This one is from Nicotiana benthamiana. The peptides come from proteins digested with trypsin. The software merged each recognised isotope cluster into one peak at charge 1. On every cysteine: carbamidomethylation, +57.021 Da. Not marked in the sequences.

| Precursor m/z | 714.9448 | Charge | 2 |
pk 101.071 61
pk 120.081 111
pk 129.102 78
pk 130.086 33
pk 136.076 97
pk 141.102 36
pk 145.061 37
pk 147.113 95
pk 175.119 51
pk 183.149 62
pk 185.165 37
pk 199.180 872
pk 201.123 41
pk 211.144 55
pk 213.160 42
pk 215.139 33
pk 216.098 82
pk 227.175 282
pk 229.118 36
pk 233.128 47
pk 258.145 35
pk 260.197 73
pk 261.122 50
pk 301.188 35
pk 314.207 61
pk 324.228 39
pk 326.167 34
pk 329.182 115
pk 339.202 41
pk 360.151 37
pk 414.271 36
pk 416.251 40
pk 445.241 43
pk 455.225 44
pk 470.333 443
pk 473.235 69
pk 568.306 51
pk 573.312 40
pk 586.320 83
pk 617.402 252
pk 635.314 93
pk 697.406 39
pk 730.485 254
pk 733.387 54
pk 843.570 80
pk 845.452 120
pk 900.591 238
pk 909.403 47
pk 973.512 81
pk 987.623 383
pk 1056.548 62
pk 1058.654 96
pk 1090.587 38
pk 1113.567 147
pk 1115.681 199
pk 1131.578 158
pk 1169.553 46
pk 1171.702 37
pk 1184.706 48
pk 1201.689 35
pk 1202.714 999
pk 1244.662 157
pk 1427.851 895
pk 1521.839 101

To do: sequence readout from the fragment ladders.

At charge 2+, a precursor m/z of 714.9448 gives a neutral mass of 1427.875 Da.

y ions in order from the C-terminus, measured from water plus a proton (19.018):
y1 147.113: +128.095 = K
y2 260.197: +113.084 = L/I
y4 470.333: +210.136 = a gap, perhaps L/I + P
y5 617.402: +147.069 = F
y6 730.485: +113.083 = L/I
y7 843.570: +113.085 = L/I
y8 900.591: +57.021 = G
y9 987.623: +87.032 = S
y10 1058.654: +71.031 = A
y11 1115.681: +57.027 = G
y12 1202.714: +87.033 = S
Last y -> MH+ (whole peptide): 226.17 = perhaps L/I + L/I

From the N-terminus, the b series, with one proton (1.007) as its origin:
b2 227.175: +226.168 = perhaps L/I + L/I
b3 314.207: +87.032 = S
b(n) 586.320: +272.113 = a stretch that the mass alone does not identify

So far the sequence reads (226.168 Da)SGASGLLF(210.136 Da)LK, with masses in place of the unread parts. I and L are not distinguished.

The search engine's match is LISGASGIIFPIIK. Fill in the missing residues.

LI accounts for the 226.168 gap (calc. 226.168).
PI accounts for the 210.136 gap (calc. 210.137).
Peptide mass: 1427.875 Da (calculated).

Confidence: confident, 99%
Peak labels:
1202.714  y12
199.180  a2
470.333  y4
987.623  y9
227.175  b2
730.485  y6
617.402  y5
900.591  y8
1115.681  y11
329.182  int ISGA
120.081  imm F
1058.654  y10
147.113  y1
586.320  b7
216.098  int SGA
843.570  y7
129.102  y1-H2O
260.197  y2
183.149  int PI-CO
314.207  b3
211.144  int PI
568.306  b7-H2O
1184.706  y12-H2O
201.123  int IS
324.228  int PII
145.061  int SG
258.145  int ISG
130.086  y1-NH3